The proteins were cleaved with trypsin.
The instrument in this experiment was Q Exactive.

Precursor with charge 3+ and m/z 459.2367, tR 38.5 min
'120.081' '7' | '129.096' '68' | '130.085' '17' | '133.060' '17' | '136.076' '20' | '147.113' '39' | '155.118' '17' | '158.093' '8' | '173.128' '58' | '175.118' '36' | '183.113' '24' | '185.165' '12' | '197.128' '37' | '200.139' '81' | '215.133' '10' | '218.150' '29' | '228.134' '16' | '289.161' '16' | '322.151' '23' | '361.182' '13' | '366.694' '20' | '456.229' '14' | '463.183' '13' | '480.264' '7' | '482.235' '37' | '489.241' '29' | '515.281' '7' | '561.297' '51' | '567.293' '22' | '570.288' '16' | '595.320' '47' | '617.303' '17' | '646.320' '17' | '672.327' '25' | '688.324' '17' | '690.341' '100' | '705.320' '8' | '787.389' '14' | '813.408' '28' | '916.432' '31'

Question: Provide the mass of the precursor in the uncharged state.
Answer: Using (m/z − 1.00728) × 3, the mass is 1374.688 Da.

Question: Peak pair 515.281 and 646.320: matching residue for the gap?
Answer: The interval measures 131.039 and matches methionine (M), residue mass 131.040.

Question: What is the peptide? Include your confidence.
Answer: KATVDMLQAEGGR (confidence 0.98)

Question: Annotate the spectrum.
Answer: [(158.093, "y1-NH3"), (175.118, "y1"), (183.113, "b2-NH3"), (200.139, "b2"), (289.161, "y3"), (489.241, "y5"), (515.281, "b5"), (617.303, "y6"), (646.320, "b6")]

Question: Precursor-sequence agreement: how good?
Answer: The m/z should be 459.2381 in theory, so the error is -3.1 ppm.